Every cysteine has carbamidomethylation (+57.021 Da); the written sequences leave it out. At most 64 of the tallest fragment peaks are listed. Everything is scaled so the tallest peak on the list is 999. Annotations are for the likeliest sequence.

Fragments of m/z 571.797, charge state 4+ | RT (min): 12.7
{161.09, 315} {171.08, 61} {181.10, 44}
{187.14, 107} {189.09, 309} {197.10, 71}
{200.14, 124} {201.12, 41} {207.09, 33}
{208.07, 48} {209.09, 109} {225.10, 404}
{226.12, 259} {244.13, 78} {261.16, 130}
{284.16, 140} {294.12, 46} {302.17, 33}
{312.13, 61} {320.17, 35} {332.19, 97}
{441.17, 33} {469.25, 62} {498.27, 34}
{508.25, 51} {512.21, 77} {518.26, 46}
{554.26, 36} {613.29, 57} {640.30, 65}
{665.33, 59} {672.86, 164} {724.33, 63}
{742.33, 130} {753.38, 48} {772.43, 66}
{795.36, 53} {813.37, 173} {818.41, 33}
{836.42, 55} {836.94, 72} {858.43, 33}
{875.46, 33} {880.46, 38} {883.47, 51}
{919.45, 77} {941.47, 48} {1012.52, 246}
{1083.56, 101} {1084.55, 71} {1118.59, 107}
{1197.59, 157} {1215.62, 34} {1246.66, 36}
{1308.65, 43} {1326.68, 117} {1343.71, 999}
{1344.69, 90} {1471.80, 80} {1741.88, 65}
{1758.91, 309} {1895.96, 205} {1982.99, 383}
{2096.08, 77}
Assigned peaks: y12 = 1343.71, int. SH = 225.10, y18 = 1982.99, b2 = 189.09, y16 = 1758.91, int. PQ = 226.12, b19^2 = 1012.52, y17 = 1895.96, b8 = 813.37, b3-H2O = 284.16, b7 = 742.33, y2 = 261.16, int. AK = 200.14, y12-NH3 = 1326.68, y10 = 1118.59, y3 = 332.19, y13 = 1471.80, y2-NH3 = 244.13, y19 = 2096.08, int. SH-CO = 197.10, y16-NH3 = 1741.88, b7-H2O = 724.33, int. PQSR = 469.25, int. SHS = 312.13, b2-H2O = 171.08, y6 = 665.33, b6 = 613.29, b8-H2O = 795.36, b5-H2O = 508.25, b9 = 941.47, y5 = 518.26, int. SHS-H2O = 294.12, int. IS = 201.12, y11 = 1246.66, y8 = 875.46, y8-NH3 = 858.43, int. SH-H2O = 207.09, int. SHSE = 441.17, b3 = 302.17
What it could be:
1. STISHSEAKPQSRPLFGEANK (confident, 99%)
PTMs: none
Calculated mass: 2283.1608 Da
Bonds covered: 15 of 20
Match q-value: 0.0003
Precursor neutral mass: 2283.159 Da
Specificity: one end was not made by the enzyme

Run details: organism=Sordaria macrospora. Enzyme used for proteolysis: trypsin.